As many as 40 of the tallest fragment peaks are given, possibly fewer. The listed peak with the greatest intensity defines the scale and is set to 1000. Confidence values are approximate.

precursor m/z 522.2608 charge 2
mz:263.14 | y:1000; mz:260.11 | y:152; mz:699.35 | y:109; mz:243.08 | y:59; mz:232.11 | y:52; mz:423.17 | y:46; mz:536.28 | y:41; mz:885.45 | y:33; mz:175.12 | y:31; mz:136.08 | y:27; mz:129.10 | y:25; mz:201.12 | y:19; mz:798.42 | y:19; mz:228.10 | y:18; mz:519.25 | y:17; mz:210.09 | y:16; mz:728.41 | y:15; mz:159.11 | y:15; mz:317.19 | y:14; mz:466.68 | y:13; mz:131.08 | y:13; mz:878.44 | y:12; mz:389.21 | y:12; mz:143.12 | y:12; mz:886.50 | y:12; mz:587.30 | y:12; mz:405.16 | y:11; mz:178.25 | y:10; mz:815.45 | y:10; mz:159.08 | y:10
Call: GTSVYFVDR, 99%
Modified residues: none
Elemental formula: C47H70N12O15
Bonds covered: 6 of 8
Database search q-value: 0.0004
Observed mass: 1042.507 Da
Residues whose order the peaks leave open: G1-T2, V7-D8
Ion assignments:
mz:263.14 | y:1000 | assignment:none; mz:260.11 | y:152 | assignment:none; mz:699.35 | y:109 | assignment:y5; mz:243.08 | y:59 | assignment:none; mz:232.11 | y:52 | assignment:none; mz:423.17 | y:46 | assignment:none; mz:536.28 | y:41 | assignment:y4; mz:885.45 | y:33 | assignment:y7; mz:175.12 | y:31 | assignment:y1; mz:136.08 | y:27 | assignment:immonium Y; mz:129.10 | y:25 | assignment:none; mz:201.12 | y:19 | assignment:none; mz:798.42 | y:19 | assignment:y6; mz:228.10 | y:18 | assignment:b3-H2O; mz:519.25 | y:17 | assignment:y4-NH3; mz:210.09 | y:16 | assignment:none; mz:728.41 | y:15 | assignment:none; mz:159.11 | y:15 | assignment:none; mz:317.19 | y:14 | assignment:none; mz:466.68 | y:13 | assignment:none; mz:131.08 | y:13 | assignment:a2; mz:878.44 | y:12 | assignment:none; mz:389.21 | y:12 | assignment:y3; mz:143.12 | y:12 | assignment:none; mz:886.50 | y:12 | assignment:none; mz:587.30 | y:12 | assignment:none; mz:405.16 | y:11 | assignment:none; mz:178.25 | y:10 | assignment:none; mz:815.45 | y:10 | assignment:none; mz:159.08 | y:10 | assignment:b2

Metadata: Sample from Moorella thermoacetica ATCC 39073. Recorded for this sample: strain: ATCC 39073. Enzymatic digestion was performed using trypsin. MS2 spectra: HCD, acquired on Orbitrap Fusion Lumos.